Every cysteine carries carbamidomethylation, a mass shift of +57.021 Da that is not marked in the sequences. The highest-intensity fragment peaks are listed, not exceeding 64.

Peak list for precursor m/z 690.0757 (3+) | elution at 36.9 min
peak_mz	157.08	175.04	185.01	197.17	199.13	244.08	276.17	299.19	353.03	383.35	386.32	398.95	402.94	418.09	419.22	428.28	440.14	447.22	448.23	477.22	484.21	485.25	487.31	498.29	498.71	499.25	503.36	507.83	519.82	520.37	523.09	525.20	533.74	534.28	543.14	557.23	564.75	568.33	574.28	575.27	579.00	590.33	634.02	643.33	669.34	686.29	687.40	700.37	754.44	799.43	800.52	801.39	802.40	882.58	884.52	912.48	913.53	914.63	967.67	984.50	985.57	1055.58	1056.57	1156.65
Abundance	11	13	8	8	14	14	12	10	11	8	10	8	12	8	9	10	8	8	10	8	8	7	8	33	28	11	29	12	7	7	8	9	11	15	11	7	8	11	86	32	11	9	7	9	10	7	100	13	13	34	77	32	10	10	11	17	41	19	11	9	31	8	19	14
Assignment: ASDKQLGVLTAALLIANLTR - 0.99
Modified residues: none
Molecular formula: C91H162N26O28
Intensity explained: 61%
Backbone bonds with an ion: 13 of 19
Protein match: Rhodanese domain-containing protein (CHLRE_05g247450v5, A0A2K3DS48)
Measured neutral mass: 2067.205 Da
Explained peaks: 175.04 y1 | 276.17 y2 | 503.36 y4 | 574.28 y5 | 687.40 y6 | 800.52 y7 | 913.53 y8 | 984.50 y9 | 1055.58 y10 | 1156.65 y11 | 579.00 y11(2+) | 643.33 b6 | 700.37 b7 | 799.43 b8 | 912.48 b9 | 543.14 b11(2+) | 157.08 y1-18 | 557.23 y5-17 | 669.34 y6-18 | 498.29 b10-18(2+) | 533.74 b11-18(2+) | 884.52 a9 | 575.27 y5 iso1 | 801.39 y7 iso1 | 914.63 y8 iso1

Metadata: Organism: Chlamydomonas reinhardtii. Experimental condition: material: cells; genotype: expressing Venus-3xFLAG-tagged chloroplast protein; treatment: anti-FLAG affinity purification; medium: TP medium, air bubbling, 150 umol photons m-2 s-1 light; extract: FLAG pull-down eluate, in-gel tryptic digest. Enzymatic digestion was performed using trypsin. Instrument: Orbitrap Fusion Lumos. Expect fragment mass errors of up to 0.5 m/z.